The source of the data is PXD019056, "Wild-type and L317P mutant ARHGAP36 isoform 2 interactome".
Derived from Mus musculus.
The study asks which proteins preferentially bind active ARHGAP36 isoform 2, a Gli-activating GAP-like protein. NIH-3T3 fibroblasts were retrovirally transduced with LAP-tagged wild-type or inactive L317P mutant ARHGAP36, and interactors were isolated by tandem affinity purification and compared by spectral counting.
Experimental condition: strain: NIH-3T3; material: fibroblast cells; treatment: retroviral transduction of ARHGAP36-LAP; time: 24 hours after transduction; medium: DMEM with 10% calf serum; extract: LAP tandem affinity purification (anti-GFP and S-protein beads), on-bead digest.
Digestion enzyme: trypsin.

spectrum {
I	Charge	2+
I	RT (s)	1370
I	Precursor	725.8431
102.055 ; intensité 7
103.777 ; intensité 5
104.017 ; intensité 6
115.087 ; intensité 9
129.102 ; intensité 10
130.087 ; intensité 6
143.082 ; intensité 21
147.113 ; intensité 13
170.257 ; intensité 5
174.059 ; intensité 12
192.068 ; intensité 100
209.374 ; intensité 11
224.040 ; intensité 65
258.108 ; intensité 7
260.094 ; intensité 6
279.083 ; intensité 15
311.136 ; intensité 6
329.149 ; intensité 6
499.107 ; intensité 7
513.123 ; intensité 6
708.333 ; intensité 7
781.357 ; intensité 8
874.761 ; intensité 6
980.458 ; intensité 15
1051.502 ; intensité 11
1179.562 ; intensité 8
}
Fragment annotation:
y1+ +K	147.113
y8+	980.458
y9+ +A	1051.502
y11+ +GA	1179.562
b2+ +AA	143.082
b4+ +EG	329.149
y1-H2O+	129.102
y1-NH3+	130.087
b4-H2O+	311.136
a2+	115.087
internal-AEG	258.108
imm(E)	102.055
Top hit: AAEGAAAQNEYEVK
Conf.: 0.90
Other possibilities: none in contention
Calculated monoisotopic mass: 1449.6736 Da
Precursor error: -1.3 ppm
Intensity explained: 32%
Cleavages seen: 6 of 13
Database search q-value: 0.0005
Protein: ATP-dependent RNA helicase DDX24 (Ddx24, Q9ESV0)
Organism: Mus musculus
Measured neutral mass: 1449.672 Da
Stretches of unproven order: A7-V13